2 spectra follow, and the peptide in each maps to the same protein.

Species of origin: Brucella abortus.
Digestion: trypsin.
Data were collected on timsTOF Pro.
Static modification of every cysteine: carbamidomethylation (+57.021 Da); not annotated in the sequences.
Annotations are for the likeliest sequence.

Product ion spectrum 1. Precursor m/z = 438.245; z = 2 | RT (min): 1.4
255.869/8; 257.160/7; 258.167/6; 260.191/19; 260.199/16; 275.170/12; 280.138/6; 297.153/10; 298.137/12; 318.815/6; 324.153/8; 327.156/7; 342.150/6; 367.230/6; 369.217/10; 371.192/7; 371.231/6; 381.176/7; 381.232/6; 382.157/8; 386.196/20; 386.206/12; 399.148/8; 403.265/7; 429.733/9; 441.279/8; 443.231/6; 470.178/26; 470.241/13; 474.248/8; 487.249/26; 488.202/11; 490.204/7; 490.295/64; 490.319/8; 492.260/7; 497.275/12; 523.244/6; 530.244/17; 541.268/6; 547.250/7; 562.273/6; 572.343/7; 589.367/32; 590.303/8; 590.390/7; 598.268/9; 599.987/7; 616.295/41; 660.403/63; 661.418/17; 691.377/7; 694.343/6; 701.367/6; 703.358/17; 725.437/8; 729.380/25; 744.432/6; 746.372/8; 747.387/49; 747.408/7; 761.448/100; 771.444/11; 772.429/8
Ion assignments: 490.295 -> y4, 747.387 -> y7, 616.295 -> b6, 487.249 -> b5, 729.380 -> b7, 260.199 -> y2, 298.137 -> b3-NH3, 386.206 -> b4, 297.153 -> b3-H2O, 429.733 -> p-NH3 2+, 371.231 -> y3-H2O
Candidates:
1. KGEATEIK (good, 95%)
Likely also present: ITAVSQKK (2+, m/z 437.77): 403.265 -> y3, 589.367 -> y5, 660.403 -> y6, 761.448 -> y7

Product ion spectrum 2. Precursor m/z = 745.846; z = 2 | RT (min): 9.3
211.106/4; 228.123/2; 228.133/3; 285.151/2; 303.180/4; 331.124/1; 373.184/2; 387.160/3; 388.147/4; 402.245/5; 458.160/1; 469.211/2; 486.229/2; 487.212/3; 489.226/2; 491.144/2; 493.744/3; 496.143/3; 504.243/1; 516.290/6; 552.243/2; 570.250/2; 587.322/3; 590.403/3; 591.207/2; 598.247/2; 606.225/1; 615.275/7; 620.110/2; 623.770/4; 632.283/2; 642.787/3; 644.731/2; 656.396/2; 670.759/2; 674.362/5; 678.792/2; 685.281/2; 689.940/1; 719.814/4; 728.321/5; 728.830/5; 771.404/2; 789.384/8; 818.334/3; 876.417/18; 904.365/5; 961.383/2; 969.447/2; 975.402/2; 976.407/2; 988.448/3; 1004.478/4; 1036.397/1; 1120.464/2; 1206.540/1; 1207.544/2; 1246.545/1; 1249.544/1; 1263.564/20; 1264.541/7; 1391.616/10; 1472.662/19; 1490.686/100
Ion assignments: 1490.686 -> p, 1263.564 -> y12, 876.417 -> y8, 1391.616 -> y13, 789.384 -> y7, 615.275 -> b6, 516.290 -> y4, 674.362 -> y6, 402.245 -> y3, 904.365 -> b9, 211.106 -> b2-NH3, 303.180 -> y2, 623.770 -> y12-NH3 2+, 388.147 -> int. QGSD, 1004.478 -> y9, 587.322 -> y5, 228.133 -> b2, 493.744 -> y9-H2O 2+, 487.212 -> b5, 632.283 -> y12 2+, 598.247 -> b6-NH3, 469.211 -> b5-H2O, 685.281 -> b7-NH3, 285.151 -> b3, 975.402 -> b10, 1207.544 -> y11 13C, 1246.545 -> y12-NH3, 1206.540 -> y11, 331.124 -> int. SDQ
Candidates:
1. VQGSDQSDSANVQR (firm, 99%)

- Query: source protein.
  UDP-N-acetylmuramate--L-alanine ligase (murC, Q57C79).

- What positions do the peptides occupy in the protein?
  VQGSDQSDSANVQR (34-47), KGEATEIK (268-275).

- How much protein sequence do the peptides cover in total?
  The coverage comes to 22 of 471 residues, or 5%.